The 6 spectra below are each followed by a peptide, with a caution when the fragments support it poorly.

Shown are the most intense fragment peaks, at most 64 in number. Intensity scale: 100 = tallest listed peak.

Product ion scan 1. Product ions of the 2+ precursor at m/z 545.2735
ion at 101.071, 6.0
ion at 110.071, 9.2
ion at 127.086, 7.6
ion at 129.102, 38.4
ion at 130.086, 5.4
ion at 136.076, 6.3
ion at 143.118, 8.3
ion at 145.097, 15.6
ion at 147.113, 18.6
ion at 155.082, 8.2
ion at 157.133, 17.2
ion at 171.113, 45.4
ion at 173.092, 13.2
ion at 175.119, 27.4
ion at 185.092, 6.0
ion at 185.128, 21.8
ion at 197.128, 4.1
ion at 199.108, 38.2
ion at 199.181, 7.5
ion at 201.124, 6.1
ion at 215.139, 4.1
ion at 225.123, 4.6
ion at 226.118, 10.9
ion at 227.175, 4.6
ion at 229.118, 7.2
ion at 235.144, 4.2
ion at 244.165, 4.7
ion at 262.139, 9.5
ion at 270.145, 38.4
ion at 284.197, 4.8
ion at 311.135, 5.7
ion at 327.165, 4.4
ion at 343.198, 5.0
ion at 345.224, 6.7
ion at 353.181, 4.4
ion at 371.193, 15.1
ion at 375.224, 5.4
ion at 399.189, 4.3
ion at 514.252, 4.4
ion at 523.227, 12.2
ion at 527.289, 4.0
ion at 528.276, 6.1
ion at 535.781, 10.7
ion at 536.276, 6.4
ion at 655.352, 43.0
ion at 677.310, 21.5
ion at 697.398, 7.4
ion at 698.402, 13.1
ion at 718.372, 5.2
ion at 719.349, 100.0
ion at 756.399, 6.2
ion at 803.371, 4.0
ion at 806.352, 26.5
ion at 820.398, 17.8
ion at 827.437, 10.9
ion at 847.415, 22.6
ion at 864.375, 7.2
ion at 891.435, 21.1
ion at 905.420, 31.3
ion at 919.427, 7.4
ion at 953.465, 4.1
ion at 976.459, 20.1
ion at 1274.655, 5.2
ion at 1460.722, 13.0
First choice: (+26)-TAATPVSGGM(ox)R
Conf.: 85%
Monoisotopic mass: 1088.5284 Da
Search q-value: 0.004
Peak labels:
ion at 101.071, 6.0 <?>
ion at 110.071, 9.2 <?>
ion at 127.086, 7.6 <?>
ion at 129.102, 38.4 <?>
ion at 130.086, 5.4 <?>
ion at 136.076, 6.3 <?>
ion at 143.118, 8.3 <?>
ion at 145.097, 15.6 <?>
ion at 147.113, 18.6 <?>
ion at 155.082, 8.2 <?>
ion at 157.133, 17.2 <?>
ion at 171.113, 45.4 <a2>
ion at 173.092, 13.2 <?>
ion at 175.119, 27.4 <y1>
ion at 185.092, 6.0 <?>
ion at 185.128, 21.8 <?>
ion at 197.128, 4.1 <?>
ion at 199.108, 38.2 <b2>
ion at 199.181, 7.5 <?>
ion at 201.124, 6.1 <?>
ion at 215.139, 4.1 <?>
ion at 225.123, 4.6 <?>
ion at 226.118, 10.9 <?>
ion at 227.175, 4.6 <?>
ion at 229.118, 7.2 <?>
ion at 235.144, 4.2 <?>
ion at 244.165, 4.7 <?>
ion at 262.139, 9.5 <?>
ion at 270.145, 38.4 <b3>
ion at 284.197, 4.8 <?>
ion at 311.135, 5.7 <?>
ion at 327.165, 4.4 <?>
ion at 343.198, 5.0 <a4>
ion at 345.224, 6.7 <?>
ion at 353.181, 4.4 <b4-H2O>
ion at 371.193, 15.1 <b4>
ion at 375.224, 5.4 <?>
ion at 399.189, 4.3 <?>
ion at 514.252, 4.4 <?>
ion at 523.227, 12.2 <y5>
ion at 527.289, 4.0 <?>
ion at 528.276, 6.1 <?>
ion at 535.781, 10.7 <?>
ion at 536.276, 6.4 <?>
ion at 655.352, 43.0 <y7-CH4SO>
ion at 677.310, 21.5 <?>
ion at 697.398, 7.4 <?>
ion at 698.402, 13.1 <?>
ion at 718.372, 5.2 <?>
ion at 719.349, 100.0 <y7>
ion at 756.399, 6.2 <y8-CH4SO>
ion at 803.371, 4.0 <y8-NH3>
ion at 806.352, 26.5 <?>
ion at 820.398, 17.8 <y8>
ion at 827.437, 10.9 <y9-CH4SO>
ion at 847.415, 22.6 <?>
ion at 864.375, 7.2 <?>
ion at 891.435, 21.1 <y9>
ion at 905.420, 31.3 <?>
ion at 919.427, 7.4 <?>
ion at 953.465, 4.1 <?>
ion at 976.459, 20.1 <?>
ion at 1274.655, 5.2 <?>
ion at 1460.722, 13.0 <?>

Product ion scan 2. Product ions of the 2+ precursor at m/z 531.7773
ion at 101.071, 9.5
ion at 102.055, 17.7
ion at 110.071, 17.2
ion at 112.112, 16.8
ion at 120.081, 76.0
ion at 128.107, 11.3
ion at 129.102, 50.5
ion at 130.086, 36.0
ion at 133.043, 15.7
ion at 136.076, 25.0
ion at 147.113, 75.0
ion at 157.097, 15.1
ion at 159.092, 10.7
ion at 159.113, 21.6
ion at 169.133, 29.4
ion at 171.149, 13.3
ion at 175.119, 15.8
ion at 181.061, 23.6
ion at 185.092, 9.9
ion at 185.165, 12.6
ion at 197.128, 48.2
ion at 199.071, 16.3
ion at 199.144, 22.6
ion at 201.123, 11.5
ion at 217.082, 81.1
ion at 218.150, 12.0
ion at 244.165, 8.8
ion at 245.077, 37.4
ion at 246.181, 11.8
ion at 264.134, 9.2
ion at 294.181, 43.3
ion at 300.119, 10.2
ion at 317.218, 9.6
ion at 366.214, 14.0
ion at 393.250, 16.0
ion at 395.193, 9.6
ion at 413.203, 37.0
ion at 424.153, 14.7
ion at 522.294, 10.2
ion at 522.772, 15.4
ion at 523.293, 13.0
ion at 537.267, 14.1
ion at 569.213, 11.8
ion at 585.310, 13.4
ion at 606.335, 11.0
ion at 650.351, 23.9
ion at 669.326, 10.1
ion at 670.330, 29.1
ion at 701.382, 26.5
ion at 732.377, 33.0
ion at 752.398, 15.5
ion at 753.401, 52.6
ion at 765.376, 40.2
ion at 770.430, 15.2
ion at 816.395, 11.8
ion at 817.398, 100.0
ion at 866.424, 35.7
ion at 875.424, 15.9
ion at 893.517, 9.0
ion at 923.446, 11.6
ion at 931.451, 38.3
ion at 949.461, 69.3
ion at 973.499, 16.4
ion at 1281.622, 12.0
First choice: (+26)-IGTDIQDFK
Conf.: 65%
Peak labels:
ion at 101.071, 9.5 <immonium Q>
ion at 102.055, 17.7 <?>
ion at 110.071, 17.2 <?>
ion at 112.112, 16.8 <a1>
ion at 120.081, 76.0 <immonium F>
ion at 128.107, 11.3 <?>
ion at 129.102, 50.5 <y1-H2O>
ion at 130.086, 36.0 <y1-NH3>
ion at 133.043, 15.7 <?>
ion at 136.076, 25.0 <?>
ion at 147.113, 75.0 <y1>
ion at 157.097, 15.1 <?>
ion at 159.092, 10.7 <?>
ion at 159.113, 21.6 <?>
ion at 169.133, 29.4 <a2>
ion at 171.149, 13.3 <?>
ion at 175.119, 15.8 <?>
ion at 181.061, 23.6 <?>
ion at 185.092, 9.9 <?>
ion at 185.165, 12.6 <?>
ion at 197.128, 48.2 <b2>
ion at 199.071, 16.3 <?>
ion at 199.144, 22.6 <?>
ion at 201.123, 11.5 <?>
ion at 217.082, 81.1 <?>
ion at 218.150, 12.0 <?>
ion at 244.165, 8.8 <?>
ion at 245.077, 37.4 <?>
ion at 246.181, 11.8 <?>
ion at 264.134, 9.2 <?>
ion at 294.181, 43.3 <y2>
ion at 300.119, 10.2 <?>
ion at 317.218, 9.6 <?>
ion at 366.214, 14.0 <?>
ion at 393.250, 16.0 <?>
ion at 395.193, 9.6 <b4-H2O>
ion at 413.203, 37.0 <b4>
ion at 424.153, 14.7 <?>
ion at 522.294, 10.2 <?>
ion at 522.772, 15.4 <prec-H2O^2>
ion at 523.293, 13.0 <?>
ion at 537.267, 14.1 <y4>
ion at 569.213, 11.8 <?>
ion at 585.310, 13.4 <?>
ion at 606.335, 11.0 <?>
ion at 650.351, 23.9 <y5>
ion at 669.326, 10.1 <?>
ion at 670.330, 29.1 <?>
ion at 701.382, 26.5 <?>
ion at 732.377, 33.0 <?>
ion at 752.398, 15.5 <?>
ion at 753.401, 52.6 <?>
ion at 765.376, 40.2 <y6>
ion at 770.430, 15.2 <?>
ion at 816.395, 11.8 <?>
ion at 817.398, 100.0 <?>
ion at 866.424, 35.7 <y7>
ion at 875.424, 15.9 <?>
ion at 893.517, 9.0 <?>
ion at 923.446, 11.6 <y8>
ion at 931.451, 38.3 <?>
ion at 949.461, 69.3 <?>
ion at 973.499, 16.4 <?>
ion at 1281.622, 12.0 <?>

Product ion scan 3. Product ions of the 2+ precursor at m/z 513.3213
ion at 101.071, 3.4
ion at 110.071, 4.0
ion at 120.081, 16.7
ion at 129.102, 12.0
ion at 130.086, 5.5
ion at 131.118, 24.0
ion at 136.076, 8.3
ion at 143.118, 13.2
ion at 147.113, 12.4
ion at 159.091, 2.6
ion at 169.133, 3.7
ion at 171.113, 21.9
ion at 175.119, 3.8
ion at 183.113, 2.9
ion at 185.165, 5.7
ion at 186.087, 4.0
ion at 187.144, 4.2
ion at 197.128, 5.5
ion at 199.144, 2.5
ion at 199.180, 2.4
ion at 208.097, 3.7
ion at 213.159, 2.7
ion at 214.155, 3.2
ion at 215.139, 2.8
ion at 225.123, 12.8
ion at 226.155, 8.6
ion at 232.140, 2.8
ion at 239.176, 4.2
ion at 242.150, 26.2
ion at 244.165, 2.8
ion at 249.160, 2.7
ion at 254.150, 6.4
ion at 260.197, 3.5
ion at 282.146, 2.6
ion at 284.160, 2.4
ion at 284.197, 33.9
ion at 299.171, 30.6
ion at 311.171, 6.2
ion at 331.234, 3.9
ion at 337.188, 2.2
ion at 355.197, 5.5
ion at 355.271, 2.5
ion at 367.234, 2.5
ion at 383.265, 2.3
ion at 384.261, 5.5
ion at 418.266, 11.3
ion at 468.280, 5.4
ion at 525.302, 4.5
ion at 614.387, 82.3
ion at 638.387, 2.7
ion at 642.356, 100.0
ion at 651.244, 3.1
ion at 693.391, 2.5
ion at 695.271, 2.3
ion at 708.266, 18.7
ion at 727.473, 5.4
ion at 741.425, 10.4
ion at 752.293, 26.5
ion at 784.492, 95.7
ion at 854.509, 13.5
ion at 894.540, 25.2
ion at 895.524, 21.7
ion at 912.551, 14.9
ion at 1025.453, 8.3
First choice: IQGLPVSALK
Conf.: 75%
Peak labels:
ion at 101.071, 3.4 <immonium Q>
ion at 110.071, 4.0 <?>
ion at 120.081, 16.7 <?>
ion at 129.102, 12.0 <y1-H2O>
ion at 130.086, 5.5 <y1-NH3>
ion at 131.118, 24.0 <?>
ion at 136.076, 8.3 <?>
ion at 143.118, 13.2 <int. GL-CO>
ion at 147.113, 12.4 <y1>
ion at 159.091, 2.6 <?>
ion at 169.133, 3.7 <int. PV-CO>
ion at 171.113, 21.9 <int. GL>
ion at 175.119, 3.8 <?>
ion at 183.113, 2.9 <?>
ion at 185.165, 5.7 <?>
ion at 186.087, 4.0 <int. QG>
ion at 187.144, 4.2 <?>
ion at 197.128, 5.5 <int. PV>
ion at 199.144, 2.5 <?>
ion at 199.180, 2.4 <?>
ion at 208.097, 3.7 <?>
ion at 213.159, 2.7 <?>
ion at 214.155, 3.2 <a2>
ion at 215.139, 2.8 <?>
ion at 225.123, 12.8 <b2-NH3>
ion at 226.155, 8.6 <?>
ion at 232.140, 2.8 <?>
ion at 239.176, 4.2 <?>
ion at 242.150, 26.2 <b2>
ion at 244.165, 2.8 <?>
ion at 249.160, 2.7 <?>
ion at 254.150, 6.4 <?>
ion at 260.197, 3.5 <y2>
ion at 282.146, 2.6 <b3-NH3>
ion at 284.160, 2.4 <int. PVS>
ion at 284.197, 33.9 <?>
ion at 299.171, 30.6 <b3>
ion at 311.171, 6.2 <?>
ion at 331.234, 3.9 <y3>
ion at 337.188, 2.2 <?>
ion at 355.197, 5.5 <int. PVSA>
ion at 355.271, 2.5 <?>
ion at 367.234, 2.5 <int. GLPV>
ion at 383.265, 2.3 <?>
ion at 384.261, 5.5 <?>
ion at 418.266, 11.3 <y4>
ion at 468.280, 5.4 <int. PVSAL>
ion at 525.302, 4.5 <?>
ion at 614.387, 82.3 <y6>
ion at 638.387, 2.7 <?>
ion at 642.356, 100.0 <?>
ion at 651.244, 3.1 <?>
ion at 693.391, 2.5 <?>
ion at 695.271, 2.3 <?>
ion at 708.266, 18.7 <?>
ion at 727.473, 5.4 <y7>
ion at 741.425, 10.4 <?>
ion at 752.293, 26.5 <?>
ion at 784.492, 95.7 <y8>
ion at 854.509, 13.5 <?>
ion at 894.540, 25.2 <y9-H2O>
ion at 895.524, 21.7 <y9-NH3>
ion at 912.551, 14.9 <y9>
ion at 1025.453, 8.3 <?>

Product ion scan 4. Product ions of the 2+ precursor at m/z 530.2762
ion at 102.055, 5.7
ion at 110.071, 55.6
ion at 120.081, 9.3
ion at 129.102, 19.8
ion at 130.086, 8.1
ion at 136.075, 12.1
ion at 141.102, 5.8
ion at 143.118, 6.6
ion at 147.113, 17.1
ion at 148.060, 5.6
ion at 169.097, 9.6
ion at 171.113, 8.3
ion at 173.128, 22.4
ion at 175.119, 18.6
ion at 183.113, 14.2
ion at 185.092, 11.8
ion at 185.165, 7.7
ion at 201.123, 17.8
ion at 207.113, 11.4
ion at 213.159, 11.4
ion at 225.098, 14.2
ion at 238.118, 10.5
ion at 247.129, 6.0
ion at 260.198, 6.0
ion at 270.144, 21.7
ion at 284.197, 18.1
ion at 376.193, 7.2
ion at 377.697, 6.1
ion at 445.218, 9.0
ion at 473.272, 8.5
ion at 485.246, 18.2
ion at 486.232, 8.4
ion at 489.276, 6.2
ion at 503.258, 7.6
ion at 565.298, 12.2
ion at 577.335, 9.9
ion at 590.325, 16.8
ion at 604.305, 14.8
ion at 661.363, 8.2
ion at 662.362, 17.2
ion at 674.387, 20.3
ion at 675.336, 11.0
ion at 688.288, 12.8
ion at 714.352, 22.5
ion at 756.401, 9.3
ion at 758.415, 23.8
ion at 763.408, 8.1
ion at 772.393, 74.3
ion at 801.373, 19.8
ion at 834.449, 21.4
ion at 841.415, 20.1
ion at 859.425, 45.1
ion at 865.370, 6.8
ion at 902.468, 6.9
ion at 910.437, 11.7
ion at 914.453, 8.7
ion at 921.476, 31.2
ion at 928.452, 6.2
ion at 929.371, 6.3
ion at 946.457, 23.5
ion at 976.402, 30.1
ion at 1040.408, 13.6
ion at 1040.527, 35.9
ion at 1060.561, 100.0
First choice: HSATPGVSFR with an M+1 precursor
Conf.: 80%
Peak labels:
ion at 102.055, 5.7 <?>
ion at 110.071, 55.6 <immonium H>
ion at 120.081, 9.3 <immonium F>
ion at 129.102, 19.8 <?>
ion at 130.086, 8.1 <?>
ion at 136.075, 12.1 <?>
ion at 141.102, 5.8 <?>
ion at 143.118, 6.6 <?>
ion at 147.113, 17.1 <?>
ion at 148.060, 5.6 <?>
ion at 169.097, 9.6 <?>
ion at 171.113, 8.3 <?>
ion at 173.128, 22.4 <?>
ion at 175.119, 18.6 <y1>
ion at 183.113, 14.2 <?>
ion at 185.092, 11.8 <?>
ion at 185.165, 7.7 <?>
ion at 201.123, 17.8 <?>
ion at 207.113, 11.4 <?>
ion at 213.159, 11.4 <?>
ion at 225.098, 14.2 <b2>
ion at 238.118, 10.5 <?>
ion at 247.129, 6.0 <?>
ion at 260.198, 6.0 <?>
ion at 270.144, 21.7 <?>
ion at 284.197, 18.1 <?>
ion at 376.193, 7.2 <?>
ion at 377.697, 6.1 <?>
ion at 445.218, 9.0 <?>
ion at 473.272, 8.5 <?>
ion at 485.246, 18.2 <?>
ion at 486.232, 8.4 <?>
ion at 489.276, 6.2 <?>
ion at 503.258, 7.6 <?>
ion at 565.298, 12.2 <?>
ion at 577.335, 9.9 <?>
ion at 590.325, 16.8 <?>
ion at 604.305, 14.8 <?>
ion at 661.363, 8.2 <?>
ion at 662.362, 17.2 <y6>
ion at 674.387, 20.3 <?>
ion at 675.336, 11.0 <?>
ion at 688.288, 12.8 <?>
ion at 714.352, 22.5 <?>
ion at 756.401, 9.3 <?>
ion at 758.415, 23.8 <?>
ion at 763.408, 8.1 <y7>
ion at 772.393, 74.3 <?>
ion at 801.373, 19.8 <?>
ion at 834.449, 21.4 <y8>
ion at 841.415, 20.1 <?>
ion at 859.425, 45.1 <?>
ion at 865.370, 6.8 <?>
ion at 902.468, 6.9 <?>
ion at 910.437, 11.7 <?>
ion at 914.453, 8.7 <?>
ion at 921.476, 31.2 <y9>
ion at 928.452, 6.2 <?>
ion at 929.371, 6.3 <?>
ion at 946.457, 23.5 <?>
ion at 976.402, 30.1 <?>
ion at 1040.408, 13.6 <?>
ion at 1040.527, 35.9 <?>
ion at 1060.561, 100.0 <?>

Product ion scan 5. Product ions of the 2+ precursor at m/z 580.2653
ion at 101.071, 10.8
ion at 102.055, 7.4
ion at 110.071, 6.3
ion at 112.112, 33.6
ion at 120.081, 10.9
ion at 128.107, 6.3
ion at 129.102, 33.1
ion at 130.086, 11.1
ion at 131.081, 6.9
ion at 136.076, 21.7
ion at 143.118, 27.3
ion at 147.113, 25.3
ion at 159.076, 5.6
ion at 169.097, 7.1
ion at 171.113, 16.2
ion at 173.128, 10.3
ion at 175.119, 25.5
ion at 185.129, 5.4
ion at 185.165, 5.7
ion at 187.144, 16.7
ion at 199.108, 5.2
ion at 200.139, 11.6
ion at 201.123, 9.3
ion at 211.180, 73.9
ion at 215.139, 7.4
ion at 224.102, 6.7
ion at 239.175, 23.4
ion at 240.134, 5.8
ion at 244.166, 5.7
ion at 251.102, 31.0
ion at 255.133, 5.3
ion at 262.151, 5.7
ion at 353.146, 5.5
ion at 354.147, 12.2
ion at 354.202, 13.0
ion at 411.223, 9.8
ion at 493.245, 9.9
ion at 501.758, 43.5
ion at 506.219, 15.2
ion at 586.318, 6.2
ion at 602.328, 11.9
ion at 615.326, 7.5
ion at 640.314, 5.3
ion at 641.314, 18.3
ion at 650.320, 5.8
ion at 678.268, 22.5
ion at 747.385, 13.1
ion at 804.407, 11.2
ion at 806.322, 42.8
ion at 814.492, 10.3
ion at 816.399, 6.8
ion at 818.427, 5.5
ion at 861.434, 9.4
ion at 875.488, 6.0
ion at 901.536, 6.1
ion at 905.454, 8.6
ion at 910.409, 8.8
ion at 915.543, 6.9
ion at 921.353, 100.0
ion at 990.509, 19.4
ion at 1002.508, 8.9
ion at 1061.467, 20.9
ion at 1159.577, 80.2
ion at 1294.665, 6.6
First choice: (+26)-VLDGAGDSEDR
Conf.: 85%
Monoisotopic mass: 1158.5153 Da
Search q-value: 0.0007
Peak labels:
ion at 101.071, 10.8 <?>
ion at 102.055, 7.4 <immonium E>
ion at 110.071, 6.3 <?>
ion at 112.112, 33.6 <?>
ion at 120.081, 10.9 <?>
ion at 128.107, 6.3 <?>
ion at 129.102, 33.1 <?>
ion at 130.086, 11.1 <?>
ion at 131.081, 6.9 <?>
ion at 136.076, 21.7 <?>
ion at 143.118, 27.3 <?>
ion at 147.113, 25.3 <?>
ion at 159.076, 5.6 <?>
ion at 169.097, 7.1 <?>
ion at 171.113, 16.2 <?>
ion at 173.128, 10.3 <?>
ion at 175.119, 25.5 <y1>
ion at 185.129, 5.4 <?>
ion at 185.165, 5.7 <?>
ion at 187.144, 16.7 <?>
ion at 199.108, 5.2 <?>
ion at 200.139, 11.6 <?>
ion at 201.123, 9.3 <?>
ion at 211.180, 73.9 <a2>
ion at 215.139, 7.4 <?>
ion at 224.102, 6.7 <?>
ion at 239.175, 23.4 <b2>
ion at 240.134, 5.8 <?>
ion at 244.166, 5.7 <?>
ion at 251.102, 31.0 <?>
ion at 255.133, 5.3 <?>
ion at 262.151, 5.7 <?>
ion at 353.146, 5.5 <?>
ion at 354.147, 12.2 <?>
ion at 354.202, 13.0 <b3>
ion at 411.223, 9.8 <b4>
ion at 493.245, 9.9 <?>
ion at 501.758, 43.5 <?>
ion at 506.219, 15.2 <y4>
ion at 586.318, 6.2 <?>
ion at 602.328, 11.9 <?>
ion at 615.326, 7.5 <?>
ion at 640.314, 5.3 <?>
ion at 641.314, 18.3 <?>
ion at 650.320, 5.8 <?>
ion at 678.268, 22.5 <y6>
ion at 747.385, 13.1 <?>
ion at 804.407, 11.2 <?>
ion at 806.322, 42.8 <y8>
ion at 814.492, 10.3 <?>
ion at 816.399, 6.8 <?>
ion at 818.427, 5.5 <?>
ion at 861.434, 9.4 <?>
ion at 875.488, 6.0 <?>
ion at 901.536, 6.1 <?>
ion at 905.454, 8.6 <?>
ion at 910.409, 8.8 <?>
ion at 915.543, 6.9 <?>
ion at 921.353, 100.0 <y9>
ion at 990.509, 19.4 <?>
ion at 1002.508, 8.9 <?>
ion at 1061.467, 20.9 <?>
ion at 1159.577, 80.2 <?>
ion at 1294.665, 6.6 <?>

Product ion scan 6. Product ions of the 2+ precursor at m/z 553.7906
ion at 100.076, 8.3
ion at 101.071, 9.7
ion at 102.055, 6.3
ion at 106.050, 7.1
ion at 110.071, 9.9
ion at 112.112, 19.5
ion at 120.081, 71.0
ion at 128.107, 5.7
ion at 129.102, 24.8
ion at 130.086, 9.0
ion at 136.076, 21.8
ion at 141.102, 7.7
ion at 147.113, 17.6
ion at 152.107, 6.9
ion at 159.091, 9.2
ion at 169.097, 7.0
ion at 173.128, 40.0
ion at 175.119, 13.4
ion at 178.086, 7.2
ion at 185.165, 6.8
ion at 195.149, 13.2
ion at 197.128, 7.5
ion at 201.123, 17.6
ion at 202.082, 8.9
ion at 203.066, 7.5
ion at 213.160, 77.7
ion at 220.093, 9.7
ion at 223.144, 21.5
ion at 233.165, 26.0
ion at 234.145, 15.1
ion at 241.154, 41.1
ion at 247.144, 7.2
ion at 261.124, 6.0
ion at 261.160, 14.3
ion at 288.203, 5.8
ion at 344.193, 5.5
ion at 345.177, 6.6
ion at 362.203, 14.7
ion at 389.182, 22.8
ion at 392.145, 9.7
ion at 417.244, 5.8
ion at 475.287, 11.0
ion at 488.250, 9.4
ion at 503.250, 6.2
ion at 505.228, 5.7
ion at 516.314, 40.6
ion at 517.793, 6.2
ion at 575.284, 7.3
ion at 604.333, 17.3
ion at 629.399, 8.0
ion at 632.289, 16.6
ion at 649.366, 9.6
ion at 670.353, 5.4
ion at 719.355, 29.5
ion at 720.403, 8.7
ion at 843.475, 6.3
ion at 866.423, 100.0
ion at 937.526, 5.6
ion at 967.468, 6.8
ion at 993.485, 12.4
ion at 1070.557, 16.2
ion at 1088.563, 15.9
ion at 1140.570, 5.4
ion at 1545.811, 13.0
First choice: (+26)-LTFDEIQSK
Conf.: 85%
Monoisotopic mass: 1105.5655 Da
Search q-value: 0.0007
Peak labels:
ion at 100.076, 8.3 <?>
ion at 101.071, 9.7 <immonium Q>
ion at 102.055, 6.3 <immonium E>
ion at 106.050, 7.1 <?>
ion at 110.071, 9.9 <?>
ion at 112.112, 19.5 <a1>
ion at 120.081, 71.0 <immonium F>
ion at 128.107, 5.7 <?>
ion at 129.102, 24.8 <y1-H2O>
ion at 130.086, 9.0 <y1-NH3>
ion at 136.076, 21.8 <?>
ion at 141.102, 7.7 <?>
ion at 147.113, 17.6 <y1>
ion at 152.107, 6.9 <?>
ion at 159.091, 9.2 <?>
ion at 169.097, 7.0 <?>
ion at 173.128, 40.0 <?>
ion at 175.119, 13.4 <?>
ion at 178.086, 7.2 <?>
ion at 185.165, 6.8 <?>
ion at 195.149, 13.2 <?>
ion at 197.128, 7.5 <?>
ion at 201.123, 17.6 <?>
ion at 202.082, 8.9 <?>
ion at 203.066, 7.5 <?>
ion at 213.160, 77.7 <a2>
ion at 220.093, 9.7 <?>
ion at 223.144, 21.5 <b2-H2O>
ion at 233.165, 26.0 <?>
ion at 234.145, 15.1 <y2>
ion at 241.154, 41.1 <b2>
ion at 247.144, 7.2 <?>
ion at 261.124, 6.0 <?>
ion at 261.160, 14.3 <?>
ion at 288.203, 5.8 <?>
ion at 344.193, 5.5 <y3-H2O>
ion at 345.177, 6.6 <y3-NH3>
ion at 362.203, 14.7 <y3>
ion at 389.182, 22.8 <?>
ion at 392.145, 9.7 <int. FDE>
ion at 417.244, 5.8 <?>
ion at 475.287, 11.0 <y4>
ion at 488.250, 9.4 <?>
ion at 503.250, 6.2 <b4>
ion at 505.228, 5.7 <int. FDEI>
ion at 516.314, 40.6 <?>
ion at 517.793, 6.2 <?>
ion at 575.284, 7.3 <?>
ion at 604.333, 17.3 <y5>
ion at 629.399, 8.0 <?>
ion at 632.289, 16.6 <b5>
ion at 649.366, 9.6 <?>
ion at 670.353, 5.4 <?>
ion at 719.355, 29.5 <y6>
ion at 720.403, 8.7 <?>
ion at 843.475, 6.3 <?>
ion at 866.423, 100.0 <y7>
ion at 937.526, 5.6 <?>
ion at 967.468, 6.8 <y8>
ion at 993.485, 12.4 <?>
ion at 1070.557, 16.2 <?>
ion at 1088.563, 15.9 <?>
ion at 1140.570, 5.4 <?>
ion at 1545.811, 13.0 <?>

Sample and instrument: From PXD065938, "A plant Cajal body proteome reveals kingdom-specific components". The material is from Nicotiana benthamiana. Cleavage enzyme: trypsin. Fragment m/z values are singly charged equivalents where a charge could be assigned, and as recorded otherwise.